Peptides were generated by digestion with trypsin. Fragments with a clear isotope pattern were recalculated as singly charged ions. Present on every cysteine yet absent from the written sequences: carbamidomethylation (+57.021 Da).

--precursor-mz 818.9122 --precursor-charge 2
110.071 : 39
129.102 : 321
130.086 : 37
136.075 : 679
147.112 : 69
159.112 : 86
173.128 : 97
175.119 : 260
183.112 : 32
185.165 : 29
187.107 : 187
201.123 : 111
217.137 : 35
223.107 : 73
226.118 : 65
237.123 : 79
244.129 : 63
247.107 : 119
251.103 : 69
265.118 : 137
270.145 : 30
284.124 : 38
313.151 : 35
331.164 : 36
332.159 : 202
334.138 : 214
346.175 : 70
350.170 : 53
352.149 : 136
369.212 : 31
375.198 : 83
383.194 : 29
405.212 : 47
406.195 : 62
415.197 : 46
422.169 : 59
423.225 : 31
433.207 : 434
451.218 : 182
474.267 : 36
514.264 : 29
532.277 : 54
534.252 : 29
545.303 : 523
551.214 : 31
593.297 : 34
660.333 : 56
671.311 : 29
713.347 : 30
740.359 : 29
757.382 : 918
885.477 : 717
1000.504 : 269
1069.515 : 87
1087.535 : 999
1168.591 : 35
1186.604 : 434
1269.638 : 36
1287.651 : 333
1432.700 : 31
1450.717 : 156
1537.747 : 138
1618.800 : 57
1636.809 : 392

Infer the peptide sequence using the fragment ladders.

The precursor, m/z 818.9122 with charge state 2+, has neutral mass 1635.810 Da.

y series from the C-terminal end, starting value H2O + H+ (19.018):
y1 175.119: +156.101 = R
y3 375.198: +200.079 = a gap, perhaps A + E
y4 474.267: +99.069 = V
y5 545.303: +71.036 = A
y6 660.333: +115.030 = D
y7 757.382: +97.049 = P
y8 885.477: +128.095 = K
y9 1000.504: +115.027 = D
y10 1087.535: +87.031 = S
y11 1186.604: +99.069 = V
y12 1287.651: +101.047 = T
y13 1450.717: +163.066 = Y
y14 1537.747: +87.030 = S
Gap between the last y ion and the whole peptide (MH+): 99.07 = V

b series from the N-terminal end, starting value H+ (1.007):
b2 187.107: +186.100 = a gap, perhaps S + V
b3 350.170: +163.063 = Y
b4 451.218: +101.048 = T

The steps fix VSYTVSDKPDAV[200.079]R, where a mass stands for residues that they leave open.

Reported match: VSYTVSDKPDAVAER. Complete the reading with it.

- AE: calculated 200.080, observed 200.079
The peptide's calculated mass is 1635.810 Da.

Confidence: high
Matched peaks: 136.075 = imm(Y); 159.112 = a2; 173.128 = int TV-CO; 175.119 = y1; 183.112 = int TV-H2O; 187.107 = b2; 201.123 = int TV; 223.107 = int SY-CO; 237.123 = int YT-CO; 244.129 = int DK; 247.107 = int YT-H2O; 251.103 = int SY; 265.118 = int YT; 284.124 = int PDA; 332.159 = b3-H2O; 334.138 = int SYT-H2O; 350.170 = b3; 352.149 = int SYT; 375.198 = y3; 383.194 = int PDAV; 423.225 = a4; 433.207 = b4-H2O; 451.218 = b4; 474.267 = y4; 532.277 = b5-H2O; 545.303 = y5; 660.333 = y6; 740.359 = y7-NH3; 757.382 = y7; 885.477 = y8; 1000.504 = y9; 1087.535 = y10; 1168.591 = y11-H2O; 1186.604 = y11; 1269.638 = y12-H2O; 1287.651 = y12; 1432.700 = y13-H2O; 1450.717 = y13; 1537.747 = y14; 1636.809 = precursor